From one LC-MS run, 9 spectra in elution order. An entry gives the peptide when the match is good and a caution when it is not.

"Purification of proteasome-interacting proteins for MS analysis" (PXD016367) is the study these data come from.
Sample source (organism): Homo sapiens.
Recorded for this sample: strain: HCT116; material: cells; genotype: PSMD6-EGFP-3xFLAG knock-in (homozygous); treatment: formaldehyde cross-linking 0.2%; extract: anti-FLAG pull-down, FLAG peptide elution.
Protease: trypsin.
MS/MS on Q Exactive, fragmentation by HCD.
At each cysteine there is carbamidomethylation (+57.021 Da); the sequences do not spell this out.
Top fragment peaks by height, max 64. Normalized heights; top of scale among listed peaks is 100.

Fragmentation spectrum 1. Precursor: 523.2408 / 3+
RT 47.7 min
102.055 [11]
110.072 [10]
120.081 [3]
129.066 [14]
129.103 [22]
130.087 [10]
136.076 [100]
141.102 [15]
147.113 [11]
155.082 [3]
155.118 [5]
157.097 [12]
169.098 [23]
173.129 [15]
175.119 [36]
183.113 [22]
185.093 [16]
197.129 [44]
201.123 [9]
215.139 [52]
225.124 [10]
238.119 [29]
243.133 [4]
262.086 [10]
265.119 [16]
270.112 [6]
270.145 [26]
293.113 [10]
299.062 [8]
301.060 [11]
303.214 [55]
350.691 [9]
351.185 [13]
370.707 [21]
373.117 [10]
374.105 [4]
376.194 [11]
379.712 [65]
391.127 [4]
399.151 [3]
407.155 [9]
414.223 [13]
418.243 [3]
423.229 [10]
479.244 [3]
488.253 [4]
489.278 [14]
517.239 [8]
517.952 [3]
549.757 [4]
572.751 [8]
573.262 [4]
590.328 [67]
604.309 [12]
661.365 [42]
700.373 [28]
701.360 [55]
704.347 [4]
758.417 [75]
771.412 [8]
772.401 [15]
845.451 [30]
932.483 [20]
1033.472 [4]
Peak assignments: 175.12: y1, 303.21: y2, 418.24: y3, 604.31: y5, 701.36: y6, 351.19: y6^2, 772.40: y7, 1033.47: y9, 517.24: y9^2, 243.13: b2, 572.75: y10-H2O^2, 225.12: b2-H2O, 102.06: a1, 215.14: a2, 373.12: internal ENM[+15.9949]-H2O, 391.13: internal ENM[+15.9949], 399.15: internal PGEN[+0.9840], 407.16: internal YEN, 136.08: imm. Y
Likeliest peptide: EIYENM[+15.9949]APGEN[+0.9840]KR, 0.99
Cleavages seen: 8 of 12 | Protein: 26S proteasome non-ATPase regulatory subunit 2 (PSMD2, Q13200) | Position in protein: 108-120

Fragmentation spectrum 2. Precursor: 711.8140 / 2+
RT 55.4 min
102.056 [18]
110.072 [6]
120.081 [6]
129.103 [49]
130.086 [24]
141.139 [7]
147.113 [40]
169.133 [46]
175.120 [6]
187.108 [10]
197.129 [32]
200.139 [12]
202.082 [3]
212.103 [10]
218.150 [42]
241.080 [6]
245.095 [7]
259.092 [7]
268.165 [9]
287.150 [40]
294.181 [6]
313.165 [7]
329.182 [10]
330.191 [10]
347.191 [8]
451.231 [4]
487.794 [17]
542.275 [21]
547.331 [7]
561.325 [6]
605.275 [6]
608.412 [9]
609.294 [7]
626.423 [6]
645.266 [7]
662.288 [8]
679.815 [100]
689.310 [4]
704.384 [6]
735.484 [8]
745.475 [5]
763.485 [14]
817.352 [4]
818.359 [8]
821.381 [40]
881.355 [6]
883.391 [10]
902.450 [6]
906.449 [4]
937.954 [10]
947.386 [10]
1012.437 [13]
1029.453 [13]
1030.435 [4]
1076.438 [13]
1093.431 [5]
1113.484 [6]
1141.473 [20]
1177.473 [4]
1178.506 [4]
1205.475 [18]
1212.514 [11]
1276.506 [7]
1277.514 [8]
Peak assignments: 147.11: y1, 218.15: y2, 347.19: y3, 605.28: y5, 881.36: y7, 1093.43: y9, 330.19: b2, 542.28: b4, 689.31: b5, 818.36: b6, 947.39: b7, 1076.44: b8, 1205.48: b9, 1276.51: b10, 129.10: y1-H2O, 130.09: y1-NH3, 200.14: y2-H2O, 329.18: y3-H2O, 817.35: y7-CH4SO, 313.17: b2-NH3, 883.39: b7-CH4SO, 1012.44: b8-CH4SO, 1141.47: b9-CH4SO, 1212.51: b10-CH4SO, 679.82: p-CH4SO^2, 102.06: imm. E, 120.08: imm. F, 1277.51: b10 isotope
Likeliest peptide: [+26.0157]-FRPDM[+15.9949]EEEEAK, 0.80

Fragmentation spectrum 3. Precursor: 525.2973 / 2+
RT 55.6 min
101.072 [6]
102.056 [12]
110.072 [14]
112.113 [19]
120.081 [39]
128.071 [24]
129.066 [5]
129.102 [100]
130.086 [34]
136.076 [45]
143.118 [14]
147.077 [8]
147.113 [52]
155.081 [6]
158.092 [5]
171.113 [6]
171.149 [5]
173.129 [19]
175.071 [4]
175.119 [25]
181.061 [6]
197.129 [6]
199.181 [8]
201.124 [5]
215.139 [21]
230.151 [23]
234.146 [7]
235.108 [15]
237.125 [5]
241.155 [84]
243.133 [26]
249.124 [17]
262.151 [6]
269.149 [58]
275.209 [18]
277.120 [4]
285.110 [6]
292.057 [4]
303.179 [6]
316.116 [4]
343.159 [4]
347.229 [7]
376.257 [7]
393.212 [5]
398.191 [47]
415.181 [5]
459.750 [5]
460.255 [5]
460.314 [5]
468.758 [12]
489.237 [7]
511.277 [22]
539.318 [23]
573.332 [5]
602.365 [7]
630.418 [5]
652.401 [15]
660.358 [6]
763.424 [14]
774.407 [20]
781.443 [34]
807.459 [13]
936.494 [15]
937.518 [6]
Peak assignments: none
Likeliest peptide: no confident match

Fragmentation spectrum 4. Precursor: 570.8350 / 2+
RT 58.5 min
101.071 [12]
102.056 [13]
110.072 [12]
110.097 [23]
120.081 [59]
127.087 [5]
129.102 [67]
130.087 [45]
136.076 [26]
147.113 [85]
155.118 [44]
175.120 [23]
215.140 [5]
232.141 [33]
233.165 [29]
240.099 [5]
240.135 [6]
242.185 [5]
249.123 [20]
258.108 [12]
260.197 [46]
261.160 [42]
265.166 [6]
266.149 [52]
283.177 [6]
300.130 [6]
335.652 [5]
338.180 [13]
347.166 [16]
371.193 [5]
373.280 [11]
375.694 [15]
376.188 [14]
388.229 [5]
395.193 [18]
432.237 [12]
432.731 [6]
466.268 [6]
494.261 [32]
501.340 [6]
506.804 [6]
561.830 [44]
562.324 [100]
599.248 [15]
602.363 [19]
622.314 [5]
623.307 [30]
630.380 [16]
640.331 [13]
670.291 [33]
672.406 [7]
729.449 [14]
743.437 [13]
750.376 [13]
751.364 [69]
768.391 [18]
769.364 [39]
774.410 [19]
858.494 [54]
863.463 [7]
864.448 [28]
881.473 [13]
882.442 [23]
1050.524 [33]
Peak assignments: 147.11: y1, 260.20: y2, 373.28: y3, 501.34: y4, 630.38: y5, 729.45: y6, 858.49: y7, 283.18: b2, 640.33: b5, 768.39: b6, 881.47: b7, 129.10: y1-H2O, 130.09: y1-NH3, 242.19: y2-H2O, 265.17: b2-H2O, 266.15: b2-NH3, 395.19: b3-NH3, 494.26: b4-NH3, 623.31: b5-NH3, 750.38: b6-H2O, 751.36: b6-NH3, 375.69: b6-H2O^2, 376.19: b6-NH3^2, 863.46: b7-H2O, 864.45: b7-NH3, 432.24: b7-H2O^2, 432.73: b7-NH3^2, 127.09: a1, 561.83: p-H2O^2, 562.32: p-NH3^2, 240.10: internal EQ-H2O, 258.11: internal EQ, 371.19: internal EQL, 101.07: imm. Q, 102.06: imm. E
Likeliest peptide: [+26.0157]-QKEVEQLIK, 0.70

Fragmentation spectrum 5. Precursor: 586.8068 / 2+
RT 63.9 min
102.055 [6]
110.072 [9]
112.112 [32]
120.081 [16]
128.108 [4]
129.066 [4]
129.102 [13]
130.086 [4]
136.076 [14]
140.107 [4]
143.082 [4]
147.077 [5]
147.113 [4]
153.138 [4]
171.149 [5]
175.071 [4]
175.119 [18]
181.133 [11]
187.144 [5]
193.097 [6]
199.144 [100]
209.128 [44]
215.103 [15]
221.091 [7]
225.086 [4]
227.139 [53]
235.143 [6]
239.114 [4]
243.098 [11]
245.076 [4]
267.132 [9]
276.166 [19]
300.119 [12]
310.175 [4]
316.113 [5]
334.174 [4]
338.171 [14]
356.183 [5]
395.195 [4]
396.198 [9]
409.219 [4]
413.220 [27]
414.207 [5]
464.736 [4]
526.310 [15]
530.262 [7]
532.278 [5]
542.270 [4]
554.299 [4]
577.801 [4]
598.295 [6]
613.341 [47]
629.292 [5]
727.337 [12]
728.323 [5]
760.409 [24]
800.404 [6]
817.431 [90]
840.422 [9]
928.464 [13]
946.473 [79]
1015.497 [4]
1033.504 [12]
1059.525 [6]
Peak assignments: 175.12: y1, 276.17: y2, 526.31: y4, 613.34: y5, 760.41: y6, 817.43: y7, 409.22: y7^2, 946.47: y8, 1033.50: y9, 140.11: b1, 227.14: b2, 356.18: b3, 396.20: y3-NH3, 800.40: y7-NH3, 928.46: y8-H2O, 464.74: y8-H2O^2, 1015.50: y9-H2O, 209.13: b2-H2O, 338.17: b3-H2O, 395.20: b4-H2O, 629.29: b6-H2O, 112.11: a1, 199.14: a2, 577.80: p-H2O^2, 239.11: internal HT, 102.06: imm. E, 110.07: imm. H, 120.08: imm. F
Likeliest peptide: [+26.0157]-LSEGFSIHTR, 0.80

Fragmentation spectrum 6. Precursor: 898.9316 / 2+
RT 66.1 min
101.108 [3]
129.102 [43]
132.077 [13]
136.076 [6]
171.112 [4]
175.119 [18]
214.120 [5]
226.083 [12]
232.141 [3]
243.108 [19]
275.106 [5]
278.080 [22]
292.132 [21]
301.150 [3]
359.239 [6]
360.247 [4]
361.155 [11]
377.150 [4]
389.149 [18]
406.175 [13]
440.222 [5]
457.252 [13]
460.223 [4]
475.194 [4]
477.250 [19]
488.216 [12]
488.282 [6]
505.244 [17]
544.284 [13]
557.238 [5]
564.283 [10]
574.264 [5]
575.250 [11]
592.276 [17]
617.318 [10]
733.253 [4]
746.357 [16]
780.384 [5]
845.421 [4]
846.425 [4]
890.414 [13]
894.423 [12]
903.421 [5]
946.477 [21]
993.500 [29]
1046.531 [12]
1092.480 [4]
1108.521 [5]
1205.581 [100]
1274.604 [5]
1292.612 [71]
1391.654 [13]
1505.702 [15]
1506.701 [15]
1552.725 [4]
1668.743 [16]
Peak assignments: 175.12: y1, 359.24: y3, 488.28: y4, 617.32: y5, 780.38: y6, 894.42: y7, 993.50: y8, 1108.52: y9, 1205.58: y10, 1292.61: y11, 1391.65: y12, 1505.70: y13, 1668.74: y14, 292.13: b2, 406.18: b3, 505.24: b4, 592.28: b5, 903.42: b8, 1274.60: y11-H2O, 275.11: b2-NH3, 389.15: b3-NH3, 488.22: b4-NH3, 574.26: b5-H2O, 575.25: b5-NH3, 101.11: a1, 477.25: a4, 564.28: a5, 890.41: p-NH3^2, 214.12: internal NV, 278.08: internal M[+31.9898]N, 301.15: internal NVS, 377.15: internal M[+31.9898]NV, 136.08: imm. Y, 1506.70: y13 isotope
Likeliest peptide: KM[+31.9898]NVSPDVNYEELAR, 0.90
Cleavages seen: 13 of 14 | Protein: 26S proteasome regulatory subunit 6A (PSMC3, P17980) | Position in protein: 372-386

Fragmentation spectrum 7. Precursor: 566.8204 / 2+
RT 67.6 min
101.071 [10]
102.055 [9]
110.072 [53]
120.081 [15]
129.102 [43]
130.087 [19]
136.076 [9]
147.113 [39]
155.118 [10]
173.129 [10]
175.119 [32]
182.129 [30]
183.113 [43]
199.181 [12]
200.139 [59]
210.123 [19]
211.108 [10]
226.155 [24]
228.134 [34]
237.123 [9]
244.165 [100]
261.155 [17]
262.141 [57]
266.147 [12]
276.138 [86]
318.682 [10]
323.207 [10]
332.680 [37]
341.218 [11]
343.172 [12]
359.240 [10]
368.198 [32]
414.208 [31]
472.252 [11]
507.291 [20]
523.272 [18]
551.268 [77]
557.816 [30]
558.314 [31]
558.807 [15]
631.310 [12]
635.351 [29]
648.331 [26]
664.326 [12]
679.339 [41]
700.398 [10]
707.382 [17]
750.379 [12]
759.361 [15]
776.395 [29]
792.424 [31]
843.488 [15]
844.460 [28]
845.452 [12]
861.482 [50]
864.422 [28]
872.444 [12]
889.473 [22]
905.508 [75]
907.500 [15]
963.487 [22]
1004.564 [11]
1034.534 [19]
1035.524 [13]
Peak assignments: 147.11: y1, 244.17: y2, 679.34: y6, 792.42: y7, 905.51: y8, 228.13: b2, 341.22: b3, 648.33: b6, 776.40: b7, 889.47: b8, 129.10: y1-H2O, 130.09: y1-NH3, 226.16: y2-H2O, 210.12: b2-H2O, 211.11: b2-NH3, 323.21: b3-H2O, 631.31: b6-NH3, 759.36: b7-NH3, 872.44: b8-NH3, 101.07: a1, 200.14: a2, 861.48: a8, 557.82: p-H2O^2, 558.31: p-NH3^2
Likeliest peptide: QVLLGDQIPK, carrying a sodium ion in place of a proton (+21.982 Da) at an undetermined site, 0.90
Protein: Proteasome subunit beta type-6 (PSMB6, P28072) | Position in protein: 221-230

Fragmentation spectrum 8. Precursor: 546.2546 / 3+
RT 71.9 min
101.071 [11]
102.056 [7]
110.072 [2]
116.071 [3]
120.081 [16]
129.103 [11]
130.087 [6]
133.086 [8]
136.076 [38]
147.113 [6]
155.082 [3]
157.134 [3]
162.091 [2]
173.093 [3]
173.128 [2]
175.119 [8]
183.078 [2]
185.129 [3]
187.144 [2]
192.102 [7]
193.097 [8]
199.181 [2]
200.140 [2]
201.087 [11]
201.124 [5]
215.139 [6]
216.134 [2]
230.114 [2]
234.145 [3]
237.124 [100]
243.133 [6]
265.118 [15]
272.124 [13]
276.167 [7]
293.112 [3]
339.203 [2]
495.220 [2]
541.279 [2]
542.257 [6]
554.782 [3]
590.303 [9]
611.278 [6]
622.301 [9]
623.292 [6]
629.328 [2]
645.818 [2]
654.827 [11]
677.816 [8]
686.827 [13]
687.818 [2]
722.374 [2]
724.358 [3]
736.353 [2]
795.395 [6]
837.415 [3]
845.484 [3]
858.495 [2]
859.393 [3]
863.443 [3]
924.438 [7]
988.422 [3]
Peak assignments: 147.11: y1, 234.15: y2, 495.22: y4, 623.29: y5, 736.35: y6, 837.42: y7, 988.42: y8, 622.30: y11^2, 686.83: y12^2, 265.12: b2, 129.10: y1-H2O, 130.09: y1-NH3, 216.13: y2-H2O, 924.44: y8-CH4SO, 542.26: y9-H2O^2, 590.30: y11-CH4SO^2, 654.83: y12-CH4SO^2, 677.82: y12-H2O^2, 237.12: a2, 157.13: internal AL-CO, 173.09: internal EA-CO, 183.08: internal EA-H2O, 185.13: internal AL, 187.14: internal TI-CO, 201.09: internal EA, 215.14: internal TI, 272.12: internal EAA, 293.11: internal YE, 101.07: imm. Q, 102.06: imm. E, 136.08: imm. Y
Likeliest peptide: TYEAALETIQNM[+15.9949]SK + a sodium ion in place of a proton (+21.982 Da) (site open), 0.90
Protein: 26S proteasome non-ATPase regulatory subunit 11 (PSMD11, O00231) | Position in protein: 396-409

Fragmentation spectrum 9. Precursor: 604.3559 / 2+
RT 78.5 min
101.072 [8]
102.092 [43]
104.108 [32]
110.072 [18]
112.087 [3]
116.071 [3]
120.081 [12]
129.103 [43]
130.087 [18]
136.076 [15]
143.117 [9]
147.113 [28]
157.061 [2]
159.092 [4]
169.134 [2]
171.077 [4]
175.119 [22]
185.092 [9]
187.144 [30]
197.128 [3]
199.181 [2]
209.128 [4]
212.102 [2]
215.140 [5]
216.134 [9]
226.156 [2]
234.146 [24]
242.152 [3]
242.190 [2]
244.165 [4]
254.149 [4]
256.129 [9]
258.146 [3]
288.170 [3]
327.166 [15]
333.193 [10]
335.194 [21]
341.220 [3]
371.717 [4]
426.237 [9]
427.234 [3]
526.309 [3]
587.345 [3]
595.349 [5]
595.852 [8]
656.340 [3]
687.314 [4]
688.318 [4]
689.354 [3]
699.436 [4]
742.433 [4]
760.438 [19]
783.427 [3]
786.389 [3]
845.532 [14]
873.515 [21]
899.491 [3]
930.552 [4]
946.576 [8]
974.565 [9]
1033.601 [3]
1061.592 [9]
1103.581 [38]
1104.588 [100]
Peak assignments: 147.11: y1, 234.15: y2, 335.19: y3, 783.43: y7, 760.44: b6, 873.52: b7, 974.57: b8, 1061.59: b9, 129.10: y1-H2O, 130.09: y1-NH3, 216.13: y2-H2O, 742.43: b6-H2O, 371.72: b6-H2O^2, 946.58: a8, 1033.60: a9, 595.35: p-H2O^2, 595.85: p-NH3^2, 112.09: imm. R-NH3, 120.08: imm. F
Likeliest peptide: [+42.0106]-RLIFSTITSK, 0.65